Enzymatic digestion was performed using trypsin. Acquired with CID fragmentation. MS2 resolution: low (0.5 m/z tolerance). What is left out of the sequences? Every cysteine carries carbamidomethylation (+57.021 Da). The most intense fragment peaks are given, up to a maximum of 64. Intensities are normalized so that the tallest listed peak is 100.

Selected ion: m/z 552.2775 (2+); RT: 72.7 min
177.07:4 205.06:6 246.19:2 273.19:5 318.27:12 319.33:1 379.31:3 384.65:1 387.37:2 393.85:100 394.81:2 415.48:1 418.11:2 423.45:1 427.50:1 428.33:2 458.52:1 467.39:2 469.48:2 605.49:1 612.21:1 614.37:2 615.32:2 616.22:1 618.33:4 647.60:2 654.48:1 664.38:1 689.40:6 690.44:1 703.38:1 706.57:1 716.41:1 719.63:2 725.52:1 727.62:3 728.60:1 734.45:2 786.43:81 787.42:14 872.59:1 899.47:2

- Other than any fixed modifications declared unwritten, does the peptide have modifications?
  No, none to report.

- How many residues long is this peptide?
  Peptide length = 10 residues.

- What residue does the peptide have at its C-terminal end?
  Arginine, written R.

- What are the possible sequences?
  GFLPAENEAR
Certainty: 0.99
Alternative assignments: none

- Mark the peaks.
  y7^2 at 393.85; y7 at 786.43; y7 13C at 787.42; b3 at 318.27; y6 at 689.40; b2 at 205.06; y5 at 618.33; a2 at 177.07; y2 at 246.19; y8 at 899.47; a4 at 387.37; y6 13C at 690.44

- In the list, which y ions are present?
  y2, y5, y6, y7 and y8.

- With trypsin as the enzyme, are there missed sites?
  Zero missed sites.

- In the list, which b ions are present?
  b2 and b3.

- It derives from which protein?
  16S rRNA (Cytidine(1402)-2'-O)-methyltransferase (B9G79_03820, A0A1Z3N5K7, Bdellovibrio bacteriovorus), residues 131 to 140.